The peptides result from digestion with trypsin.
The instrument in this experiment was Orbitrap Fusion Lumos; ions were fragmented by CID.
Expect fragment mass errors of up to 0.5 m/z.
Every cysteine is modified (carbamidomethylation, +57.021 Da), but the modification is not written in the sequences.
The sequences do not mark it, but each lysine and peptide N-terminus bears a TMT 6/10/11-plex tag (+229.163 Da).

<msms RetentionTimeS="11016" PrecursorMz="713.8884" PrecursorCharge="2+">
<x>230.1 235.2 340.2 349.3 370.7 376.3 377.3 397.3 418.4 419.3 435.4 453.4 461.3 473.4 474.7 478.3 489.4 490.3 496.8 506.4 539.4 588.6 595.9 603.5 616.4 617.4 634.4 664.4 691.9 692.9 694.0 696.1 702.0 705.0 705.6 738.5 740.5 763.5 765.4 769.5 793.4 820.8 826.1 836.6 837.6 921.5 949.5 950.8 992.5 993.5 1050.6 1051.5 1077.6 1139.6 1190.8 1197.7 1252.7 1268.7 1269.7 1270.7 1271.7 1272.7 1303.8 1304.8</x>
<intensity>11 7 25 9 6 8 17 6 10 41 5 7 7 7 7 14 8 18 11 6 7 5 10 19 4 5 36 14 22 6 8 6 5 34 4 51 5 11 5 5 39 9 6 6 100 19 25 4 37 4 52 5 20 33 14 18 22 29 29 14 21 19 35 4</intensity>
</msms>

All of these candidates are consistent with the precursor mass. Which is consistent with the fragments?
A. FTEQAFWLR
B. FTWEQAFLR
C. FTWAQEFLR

Selected: B, FTWEQAFLR. Per candidate, the matched b and y ions number 9 for A, 14 for B and 11 for C.

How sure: 99%
Explained peaks: a1 = 349.3, b1 = 377.3, y3 = 435.4, b2 = 478.3, y4-17 = 489.4, y4 = 506.4, y5-18 = 616.4, y5-17 = 617.4, y5 = 634.4, b3 = 664.4, precursor-18(2+) = 705.0, y6 = 763.5, a4 = 765.4, b4 = 793.4, b5 = 921.5, y7 = 949.5, b6 = 992.5, b6+i = 993.5, y8 = 1050.6, y8+i = 1051.5, b7 = 1139.6, b8 = 1252.7